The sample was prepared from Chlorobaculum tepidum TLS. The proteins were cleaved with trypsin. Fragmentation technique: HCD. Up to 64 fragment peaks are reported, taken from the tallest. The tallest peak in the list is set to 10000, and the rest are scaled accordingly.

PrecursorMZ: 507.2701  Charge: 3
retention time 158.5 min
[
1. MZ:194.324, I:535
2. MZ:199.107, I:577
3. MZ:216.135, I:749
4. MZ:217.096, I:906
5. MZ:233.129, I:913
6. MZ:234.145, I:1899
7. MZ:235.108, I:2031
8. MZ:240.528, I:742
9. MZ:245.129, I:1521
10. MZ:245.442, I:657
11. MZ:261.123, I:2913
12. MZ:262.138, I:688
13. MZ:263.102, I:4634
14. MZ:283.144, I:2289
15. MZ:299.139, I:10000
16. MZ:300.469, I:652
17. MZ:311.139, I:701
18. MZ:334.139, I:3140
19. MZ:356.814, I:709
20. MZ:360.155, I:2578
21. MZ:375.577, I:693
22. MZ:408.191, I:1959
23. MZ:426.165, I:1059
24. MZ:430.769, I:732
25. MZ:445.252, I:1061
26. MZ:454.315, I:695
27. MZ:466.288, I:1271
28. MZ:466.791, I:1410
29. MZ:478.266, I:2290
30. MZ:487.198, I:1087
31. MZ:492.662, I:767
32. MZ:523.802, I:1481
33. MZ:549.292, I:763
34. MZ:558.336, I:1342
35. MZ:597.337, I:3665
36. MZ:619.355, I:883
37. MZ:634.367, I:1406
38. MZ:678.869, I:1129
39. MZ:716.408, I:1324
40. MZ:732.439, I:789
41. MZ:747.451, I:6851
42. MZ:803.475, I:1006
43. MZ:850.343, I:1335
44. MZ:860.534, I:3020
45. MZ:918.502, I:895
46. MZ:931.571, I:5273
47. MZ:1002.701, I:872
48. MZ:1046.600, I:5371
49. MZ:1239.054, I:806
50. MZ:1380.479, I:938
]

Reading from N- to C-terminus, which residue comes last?
That is lysine (K).

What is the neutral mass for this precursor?
1518.788 Da, from (m/z − 1.00728) × 3.

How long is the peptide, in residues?
A total of 12 residues.

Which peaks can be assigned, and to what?
a2 = 299.139; y6 = 747.451; y9 = 1046.600; y8 = 931.571; internal-FD = 263.102; y10++ = 597.337; internal-FDA = 334.139; y7 = 860.534; y4 = 478.266; internal-YF-CO = 283.144; internal-FS = 235.108; y2 = 234.145; internal-PF = 245.129; y9++ = 523.802; y8++ iso1 = 466.791; y5 = 634.367; y8++ = 466.288; y11++ = 678.869; internal-YFD = 426.165; internal-FS-H2O = 217.096; y2-H2O = 216.135; y7++ = 430.769; internal-YF = 311.139; internal-AILR = 454.315

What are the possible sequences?
YYFDAILRPFSK
Reliability: 99%

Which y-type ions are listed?
y2, y4, y5, y6, y7, y8, y9, y10 and y11.